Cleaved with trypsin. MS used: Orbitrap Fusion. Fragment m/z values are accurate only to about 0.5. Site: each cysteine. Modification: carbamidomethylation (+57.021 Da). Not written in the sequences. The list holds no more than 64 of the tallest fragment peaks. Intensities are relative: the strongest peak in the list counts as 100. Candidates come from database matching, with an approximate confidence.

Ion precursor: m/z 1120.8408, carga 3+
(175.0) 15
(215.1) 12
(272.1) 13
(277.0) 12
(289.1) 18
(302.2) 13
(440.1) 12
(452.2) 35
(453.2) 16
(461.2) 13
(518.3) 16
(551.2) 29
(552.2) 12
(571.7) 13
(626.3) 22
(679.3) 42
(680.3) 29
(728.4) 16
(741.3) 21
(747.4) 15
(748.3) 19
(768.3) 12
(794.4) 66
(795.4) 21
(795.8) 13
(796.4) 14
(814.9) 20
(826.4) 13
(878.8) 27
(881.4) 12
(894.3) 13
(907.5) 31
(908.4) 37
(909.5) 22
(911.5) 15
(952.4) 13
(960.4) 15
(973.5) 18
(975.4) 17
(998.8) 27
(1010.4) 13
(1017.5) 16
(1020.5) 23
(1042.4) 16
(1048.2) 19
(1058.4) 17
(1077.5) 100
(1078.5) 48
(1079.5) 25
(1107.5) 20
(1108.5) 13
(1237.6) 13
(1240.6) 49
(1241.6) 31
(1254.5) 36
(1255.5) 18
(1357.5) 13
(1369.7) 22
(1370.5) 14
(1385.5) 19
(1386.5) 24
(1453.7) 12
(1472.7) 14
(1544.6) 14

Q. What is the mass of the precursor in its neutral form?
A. Evaluating 3 × (m/z − 1.00728) gives 3359.501 Da.

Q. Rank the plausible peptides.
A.
* ITEDTERDFFMSATEAM(ox)EYGIIDQVYNR [95%]

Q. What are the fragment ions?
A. 175.0 [y1], 215.1 [b2], 272.1 [y2-17], 289.1 [y2], 452.2 [y3], 551.2 [y4], 552.2 [y4 M+1], 679.3 [y5], 794.4 [y6], 795.4 [y6 M+1], 878.8 [b15-17^2 or b15-18^2], 907.5 [y7], 960.4 [b8], 1020.5 [y8], 1077.5 [y9], 1078.5 [y9 M+1], 1107.5 [b9], 1108.5 [b9 M+1], 1237.6 [b10-17], 1240.6 [y10], 1241.6 [y10 M+1], 1254.5 [b10], 1255.5 [b10 M+1], 1357.5 [a11], 1369.7 [y11], 1370.5 [y11 M+1], 1385.5 [b11], 1472.7 [b12]